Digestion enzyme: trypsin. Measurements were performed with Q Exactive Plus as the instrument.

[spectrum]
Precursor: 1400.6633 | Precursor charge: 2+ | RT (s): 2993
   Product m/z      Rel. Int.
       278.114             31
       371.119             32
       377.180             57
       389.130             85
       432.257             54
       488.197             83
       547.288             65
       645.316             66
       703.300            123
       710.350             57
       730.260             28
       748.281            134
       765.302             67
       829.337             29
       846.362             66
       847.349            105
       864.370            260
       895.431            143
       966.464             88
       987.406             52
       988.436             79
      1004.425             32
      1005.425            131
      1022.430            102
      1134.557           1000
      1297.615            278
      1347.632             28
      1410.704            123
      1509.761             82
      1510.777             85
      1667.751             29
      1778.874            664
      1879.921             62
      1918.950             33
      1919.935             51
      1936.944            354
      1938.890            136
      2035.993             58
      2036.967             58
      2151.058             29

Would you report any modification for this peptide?
No, there is none to report.

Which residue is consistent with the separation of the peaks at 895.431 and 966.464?
Gap of 71.033 observed, consistent with residue mass 71.037 for alanine (A).

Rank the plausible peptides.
{"SDGEVYNVGTPGDVLYPAAGGAYDWVK": "confident"}

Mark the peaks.
278.114 [int YN], 371.119 [b4-H2O], 377.180 [int VYN], 389.130 [b4], 432.257 [y3], 488.197 [b5], 547.288 [y4], 710.350 [y5], 748.281 [b7-NH3], 765.302 [b7], 846.362 [b8-H2O], 847.349 [b8-NH3], 864.370 [b8], 895.431 [y8], 966.464 [y9], 1004.425 [b10-H2O], 1005.425 [b10-NH3], 1022.430 [b10], 1134.557 [y11], 1297.615 [y12], 1410.704 [y13], 1509.761 [y14], 1510.777 [y14 13C], 1778.874 [y17], 1879.921 [y18], 1918.950 [y19-H2O], 1919.935 [y19-NH3], 1936.944 [y19], 2035.993 [y20]

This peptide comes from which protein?
Peptidase M14 domain-containing protein (NEZAVI_LOCUS11112, A0A9P0MRF5), residues 331 to 357.

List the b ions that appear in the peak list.
b4, b5, b7, b8 and b10.

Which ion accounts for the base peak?
For m/z 1134.557, the assignment is y11: the last 11 residues (PAAGGAYDWVK), charge 1+.

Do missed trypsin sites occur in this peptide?
Missed sites: 0.